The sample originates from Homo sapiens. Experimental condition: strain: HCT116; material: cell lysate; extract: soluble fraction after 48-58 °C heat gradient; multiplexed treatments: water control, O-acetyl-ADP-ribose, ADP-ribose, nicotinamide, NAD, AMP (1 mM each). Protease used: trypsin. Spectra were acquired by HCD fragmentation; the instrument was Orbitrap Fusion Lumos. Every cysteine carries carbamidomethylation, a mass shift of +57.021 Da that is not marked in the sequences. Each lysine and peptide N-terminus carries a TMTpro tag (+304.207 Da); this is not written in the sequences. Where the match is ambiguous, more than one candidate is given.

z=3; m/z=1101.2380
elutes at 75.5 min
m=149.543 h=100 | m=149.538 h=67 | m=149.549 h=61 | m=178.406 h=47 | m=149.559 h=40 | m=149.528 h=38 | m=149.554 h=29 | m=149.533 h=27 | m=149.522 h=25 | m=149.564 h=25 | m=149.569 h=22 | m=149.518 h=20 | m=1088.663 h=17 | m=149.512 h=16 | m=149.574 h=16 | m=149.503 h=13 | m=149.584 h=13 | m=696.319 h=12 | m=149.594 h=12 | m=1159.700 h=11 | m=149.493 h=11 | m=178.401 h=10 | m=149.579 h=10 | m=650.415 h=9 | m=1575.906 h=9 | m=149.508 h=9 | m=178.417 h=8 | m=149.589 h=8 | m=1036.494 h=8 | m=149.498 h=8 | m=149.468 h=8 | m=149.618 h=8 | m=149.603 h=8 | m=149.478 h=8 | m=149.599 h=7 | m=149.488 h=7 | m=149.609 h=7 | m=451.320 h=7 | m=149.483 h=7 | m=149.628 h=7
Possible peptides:
1. M[Oxidation]EDPGSVLSTACGTPGYVAPEVLAQK (probable, 90%)
Formula: C131[13C]14H235N31[15N]4O47S2 | Theoretical neutral mass: 3300.6867 Da | Precursor mass error: +1.7 ppm | Share of listed intensity explained: 10% | Taxon: Homo sapiens | Residues whose order the peaks leave open: M1-D3, P4-V7, L8-T14, P15-V18, P20-L23, A24-Q25
Labelled peaks: y1 451.320, y3 650.415, b3 696.319, b7 1036.494, y7 1088.663, y8 1159.700, y12 1575.906